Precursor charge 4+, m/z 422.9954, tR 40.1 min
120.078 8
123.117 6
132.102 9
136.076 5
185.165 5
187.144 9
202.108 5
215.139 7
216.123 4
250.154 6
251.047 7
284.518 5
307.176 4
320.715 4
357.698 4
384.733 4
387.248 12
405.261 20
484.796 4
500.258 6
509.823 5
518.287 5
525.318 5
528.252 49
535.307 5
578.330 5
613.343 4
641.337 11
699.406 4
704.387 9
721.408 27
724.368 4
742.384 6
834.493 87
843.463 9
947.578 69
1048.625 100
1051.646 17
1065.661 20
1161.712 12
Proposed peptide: GRQGEITILSVGRFR, very likely, 90%
Chemical formula: C73H125N25O21; Calculated monoisotopic mass: 1687.9482 Da; Matched intensity: 70%; Taxon: Homo sapiens; Order not shown by the fragments: G1-E5, S10-V11, G12-R15
Fragment assignments:
- 1048.625: y9
- 834.493: y7
- 947.578: y8
- 528.252: b5
- 721.408: y6
- 1161.712: y10
- 641.337: b6
- 187.144: internal-IT-CO
- 704.387: y6-NH3
- 215.139: internal-IT
- 500.258: a5
- 742.384: b7
- 518.287: y4-NH3
- 535.307: y4
- 724.368: b7-H2O
- 613.343: a6

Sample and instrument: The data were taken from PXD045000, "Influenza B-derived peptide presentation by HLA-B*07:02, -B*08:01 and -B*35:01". Sample organism: Homo sapiens. The sample: strain: C1R.B*07:02; material: B-lymphoblastoid cells; genotype: transfected with HLA-B*07:02; treatment: uninfected; extract: HLA class I peptides immunopurified with W6/32 antibody; fraction: pool 3. Which protease was used? None; the peptides were measured undigested. The mass spectrometer was Q Exactive.